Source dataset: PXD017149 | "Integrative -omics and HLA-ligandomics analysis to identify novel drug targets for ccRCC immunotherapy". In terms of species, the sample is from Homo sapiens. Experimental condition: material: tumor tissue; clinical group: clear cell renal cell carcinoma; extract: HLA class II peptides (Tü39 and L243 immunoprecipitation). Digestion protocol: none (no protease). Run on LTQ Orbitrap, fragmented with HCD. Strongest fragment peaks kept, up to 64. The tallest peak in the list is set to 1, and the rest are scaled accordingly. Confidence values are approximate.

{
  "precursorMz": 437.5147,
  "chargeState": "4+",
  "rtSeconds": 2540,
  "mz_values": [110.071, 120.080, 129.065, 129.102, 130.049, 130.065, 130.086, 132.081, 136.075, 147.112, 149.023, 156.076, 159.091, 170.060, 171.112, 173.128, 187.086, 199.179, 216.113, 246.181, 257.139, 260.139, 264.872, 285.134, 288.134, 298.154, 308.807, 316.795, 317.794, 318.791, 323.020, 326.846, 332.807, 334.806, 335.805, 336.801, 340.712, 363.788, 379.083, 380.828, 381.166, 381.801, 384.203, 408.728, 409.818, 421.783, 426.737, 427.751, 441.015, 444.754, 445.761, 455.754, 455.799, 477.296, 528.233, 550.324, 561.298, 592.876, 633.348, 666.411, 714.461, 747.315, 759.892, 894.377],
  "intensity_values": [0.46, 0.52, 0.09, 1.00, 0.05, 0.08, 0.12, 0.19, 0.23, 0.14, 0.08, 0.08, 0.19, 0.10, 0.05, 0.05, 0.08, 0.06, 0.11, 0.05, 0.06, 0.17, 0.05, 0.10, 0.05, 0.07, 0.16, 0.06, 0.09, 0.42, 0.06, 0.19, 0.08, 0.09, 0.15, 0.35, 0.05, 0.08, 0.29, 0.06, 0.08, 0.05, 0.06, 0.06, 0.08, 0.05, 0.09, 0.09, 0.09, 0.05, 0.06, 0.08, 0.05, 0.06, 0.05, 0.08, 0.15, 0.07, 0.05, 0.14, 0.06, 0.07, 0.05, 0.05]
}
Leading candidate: TWKFTLQKARQIVK [firm]
Modified residues: none
Precursor error: -0.4 ppm
Intensity explained: 32%
Bonds covered: 7 of 13
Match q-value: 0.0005
Source protein: Acyloxyacyl hydrolase (AOAH, P28039)
Protein positions: 132-145
Identified fragments:
147.112  y1
246.181  y2
714.461  y6
421.783  y7++
592.876  y10++
666.411  y11++
288.134  b2
129.102  y1-H2O
130.086  y1-NH3
477.296  y8-NH3++
260.139  a2
120.080  imm. F
159.091  imm. W